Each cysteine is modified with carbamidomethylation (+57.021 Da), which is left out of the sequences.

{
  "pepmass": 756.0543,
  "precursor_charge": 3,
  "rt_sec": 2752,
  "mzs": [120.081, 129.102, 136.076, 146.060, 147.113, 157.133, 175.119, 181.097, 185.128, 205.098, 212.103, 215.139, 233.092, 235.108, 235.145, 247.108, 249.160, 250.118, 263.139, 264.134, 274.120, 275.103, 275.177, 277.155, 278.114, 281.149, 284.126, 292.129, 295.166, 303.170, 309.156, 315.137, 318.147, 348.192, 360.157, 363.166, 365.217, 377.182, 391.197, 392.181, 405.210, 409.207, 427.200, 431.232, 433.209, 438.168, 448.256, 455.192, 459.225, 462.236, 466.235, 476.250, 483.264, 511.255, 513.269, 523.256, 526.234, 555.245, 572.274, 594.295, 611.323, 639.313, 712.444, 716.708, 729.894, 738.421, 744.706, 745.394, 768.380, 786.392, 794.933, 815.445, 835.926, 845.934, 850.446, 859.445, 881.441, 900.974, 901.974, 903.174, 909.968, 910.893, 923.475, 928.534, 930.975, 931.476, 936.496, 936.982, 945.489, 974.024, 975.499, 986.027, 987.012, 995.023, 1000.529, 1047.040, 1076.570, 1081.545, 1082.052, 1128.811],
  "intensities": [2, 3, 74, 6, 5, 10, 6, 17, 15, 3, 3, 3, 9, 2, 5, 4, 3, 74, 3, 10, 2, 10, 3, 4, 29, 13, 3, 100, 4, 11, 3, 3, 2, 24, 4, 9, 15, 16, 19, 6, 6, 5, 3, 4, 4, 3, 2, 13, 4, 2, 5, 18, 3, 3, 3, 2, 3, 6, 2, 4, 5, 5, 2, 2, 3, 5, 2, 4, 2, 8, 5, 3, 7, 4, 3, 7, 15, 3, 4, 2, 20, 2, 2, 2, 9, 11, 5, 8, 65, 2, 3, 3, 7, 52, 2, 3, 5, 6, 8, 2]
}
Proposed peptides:
1. NYVATEVFREELGARPDATK | 99%
Modifications: none
Elemental formula: C99H156N28O33
Calculated monoisotopic mass: 2265.1390 Da
Mass error: +0.9 ppm
Intensity explained: 43%
Source protein: Integrin alpha-L (ITGAL, P20701)
Residues: 238-257
Species: Homo sapiens
Annotation:
* 250.118 = a2
* 136.076 = imm Y
* 945.489 = y17^2
* 995.023 = y18^2
* 278.114 = b2
* 909.968 = y16^2
* 377.182 = b3
* 936.982 = y17-NH3^2
* 859.445 = y15^2
* 794.933 = y14^2
* 936.496 = y17-H2O^2
* 1076.570 = y19^2
* 235.145 = int(YV-CO)
* 147.113 = y1
* 745.394 = y13^2
* 360.157 = b3-NH3
* 986.027 = y18-H2O^2
* 815.445 = y8
* 850.446 = y15-H2O^2
* 129.102 = y1-H2O
* 513.269 = y5-H2O
* 284.126 = int(PDA)
* 900.974 = y16-H2O^2
* 263.139 = int(YV)
* 928.534 = y9
* 120.081 = imm F

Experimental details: Organism(s): Homo sapiens. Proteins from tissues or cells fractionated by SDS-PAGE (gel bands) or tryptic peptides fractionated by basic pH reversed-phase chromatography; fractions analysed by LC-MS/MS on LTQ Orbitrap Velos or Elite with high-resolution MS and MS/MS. Sample conditions: clinical group: histologically normal; time: adult; material: monocytes; extract: basic reversed-phase peptide fractionation; method: basic reversed-phase fractionation, LTQ Orbitrap Elite; fraction: 07. Peptide fragmentation: HCD.